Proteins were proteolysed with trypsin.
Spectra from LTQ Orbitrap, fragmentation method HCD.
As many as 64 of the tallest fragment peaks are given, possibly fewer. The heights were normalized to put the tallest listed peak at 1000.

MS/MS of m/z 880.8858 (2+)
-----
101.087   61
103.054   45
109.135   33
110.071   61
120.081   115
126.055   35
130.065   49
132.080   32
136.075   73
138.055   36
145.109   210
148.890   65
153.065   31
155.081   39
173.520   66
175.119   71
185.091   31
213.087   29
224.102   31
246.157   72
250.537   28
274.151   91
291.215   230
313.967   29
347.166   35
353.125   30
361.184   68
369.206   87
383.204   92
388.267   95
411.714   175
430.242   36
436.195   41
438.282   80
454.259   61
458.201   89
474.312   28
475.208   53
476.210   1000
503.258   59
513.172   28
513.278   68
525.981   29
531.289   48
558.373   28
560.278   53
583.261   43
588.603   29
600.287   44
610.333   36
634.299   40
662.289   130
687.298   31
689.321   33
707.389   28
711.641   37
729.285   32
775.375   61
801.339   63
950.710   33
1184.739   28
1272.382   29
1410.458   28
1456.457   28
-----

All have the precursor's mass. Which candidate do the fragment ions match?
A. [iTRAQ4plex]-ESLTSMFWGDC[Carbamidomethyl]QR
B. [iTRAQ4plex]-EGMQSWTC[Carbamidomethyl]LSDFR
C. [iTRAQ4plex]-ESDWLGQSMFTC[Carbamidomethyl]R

Candidate C.

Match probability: 90%
Assigned peaks: 476.210 = b3, 145.109 = tag ion, 662.289 = b4, 120.081 = imm F, 274.151 = b1, 458.201 = b3-H2O, 246.157 = a1, 175.119 = y1, 361.184 = b2, 801.339 = y6, 775.375 = b5, 583.261 = y4, 436.195 = y3, 634.299 = a4